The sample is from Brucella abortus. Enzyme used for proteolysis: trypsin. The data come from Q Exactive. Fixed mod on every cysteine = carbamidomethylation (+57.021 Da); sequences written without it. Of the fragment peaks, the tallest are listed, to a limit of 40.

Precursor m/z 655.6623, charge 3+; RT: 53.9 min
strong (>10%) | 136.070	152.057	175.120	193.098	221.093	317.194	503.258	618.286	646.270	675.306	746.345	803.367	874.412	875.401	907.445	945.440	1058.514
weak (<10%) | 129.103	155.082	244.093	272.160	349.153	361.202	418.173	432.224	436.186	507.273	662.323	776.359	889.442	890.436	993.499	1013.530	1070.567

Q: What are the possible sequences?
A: GYQSLSTGLIAAGAGDADAAR, firm, 99%

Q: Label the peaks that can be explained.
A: 175.120 [y1+] | 317.194 [y3+] | 432.224 [y4+] | 503.258 [y5+] | 618.286 [y6+] | 675.306 [y7+] | 746.345 [y8+] | 803.367 [y9+] | 874.412 [y10+] | 945.440 [y11+] | 1058.514 [y12+] | 221.093 [b2+] | 349.153 [b3+] | 436.186 [b4+] | 907.445 [b9+] | 418.173 [b4-H2O+] | 776.359 [b8-H2O+] | 889.442 [b9-H2O+] | 890.436 [b9-NH3+] | 193.098 [a2+] | 244.093 [int. AGD] | 272.160 [int. TGL]